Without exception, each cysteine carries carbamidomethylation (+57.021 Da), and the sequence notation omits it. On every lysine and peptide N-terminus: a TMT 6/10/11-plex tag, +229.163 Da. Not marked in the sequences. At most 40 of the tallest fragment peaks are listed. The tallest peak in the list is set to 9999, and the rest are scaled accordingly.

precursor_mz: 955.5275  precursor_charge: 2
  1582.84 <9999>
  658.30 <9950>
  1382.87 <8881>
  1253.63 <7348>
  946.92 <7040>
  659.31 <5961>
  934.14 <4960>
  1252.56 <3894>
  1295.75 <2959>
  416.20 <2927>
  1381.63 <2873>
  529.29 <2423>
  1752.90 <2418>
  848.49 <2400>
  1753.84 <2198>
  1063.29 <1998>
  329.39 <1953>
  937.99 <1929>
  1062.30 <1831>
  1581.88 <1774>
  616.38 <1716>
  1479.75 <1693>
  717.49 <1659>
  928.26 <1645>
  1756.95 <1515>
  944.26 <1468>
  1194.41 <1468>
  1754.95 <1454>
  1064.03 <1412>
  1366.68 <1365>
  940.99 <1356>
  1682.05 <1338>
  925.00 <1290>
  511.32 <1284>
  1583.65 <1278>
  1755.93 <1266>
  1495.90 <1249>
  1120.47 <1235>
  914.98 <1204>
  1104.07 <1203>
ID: VSISTMTSTDLLSAVR
Reliability: fairly confident
Modified residues: only the fixed ones
Molecular formula: C78[13C]4H145N20[15N]O28S
Error: +0.6 ppm
From protein: UDP-glucuronosyltransferase 2A3 (Ugt2a3, Q8BWQ1)
Protein positions: 415-430
Species: Mus musculus
Neutral mass: 1909.040 Da
Stretches of unproven order: T7-D10, L11-R16
Ion assignments: 658.30 y6, 1062.30 y10, 1381.63 y13, 1581.88 y15, 329.39 b1, 416.20 b2, 529.29 b3, 616.38 b4, 717.49 b5, 848.49 b6, 1252.56 b10, 511.32 b3-H2O, 946.92 prec-H2O++

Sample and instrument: The sample was taken from Mus musculus. Experimental condition: material: liver; strain: Collaborative Cross inbred strains (mixed); mixed: 10 Collaborative Cross mice of both sexes plus pooled reference channel. Proteins were cut into peptides with trypsin. Precursors were fragmented using CID; instrument: Orbitrap Fusion Lumos. Fragments were measured at unit resolution, so match them within 0.5 m/z.